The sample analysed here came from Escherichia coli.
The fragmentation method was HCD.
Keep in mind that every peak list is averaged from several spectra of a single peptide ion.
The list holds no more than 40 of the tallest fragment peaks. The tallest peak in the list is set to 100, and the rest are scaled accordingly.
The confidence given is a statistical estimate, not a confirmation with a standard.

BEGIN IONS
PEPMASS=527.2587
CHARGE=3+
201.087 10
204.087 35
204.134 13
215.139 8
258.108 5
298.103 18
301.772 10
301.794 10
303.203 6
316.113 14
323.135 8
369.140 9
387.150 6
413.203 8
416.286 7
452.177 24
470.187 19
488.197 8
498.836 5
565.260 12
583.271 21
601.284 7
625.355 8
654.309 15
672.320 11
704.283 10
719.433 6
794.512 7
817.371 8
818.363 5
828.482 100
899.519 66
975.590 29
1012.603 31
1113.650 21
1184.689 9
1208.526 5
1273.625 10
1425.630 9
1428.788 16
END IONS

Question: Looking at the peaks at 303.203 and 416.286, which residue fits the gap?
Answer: The observed gap, 113.083, agrees with the residue mass of leucine or isoleucine (L/I), 113.084.

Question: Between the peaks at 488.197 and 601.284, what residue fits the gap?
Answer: The match is leucine or isoleucine (L/I): gap 113.087, residue mass 113.084.

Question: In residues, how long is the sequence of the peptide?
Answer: 15 residues in total.

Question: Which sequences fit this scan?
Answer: {"EGEATLAPS(ph)LDLVGK": "95%"}

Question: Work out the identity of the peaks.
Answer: 204.134 -> y2; 303.203 -> y3; 416.286 -> y4; 316.113 -> b3; 387.150 -> b4; 488.197 -> b5; 601.284 -> b6; 672.320 -> b7; 298.103 -> b3-18; 369.140 -> b4-18; 470.187 -> b5-18; 583.271 -> b6-18; 654.309 -> b7-18; 258.108 -> int GEA

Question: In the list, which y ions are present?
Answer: y2, y3 and y4.

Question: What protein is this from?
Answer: Alkyl hydroperoxide reductase C (ahpC, P0AE08), residues 172 to 186.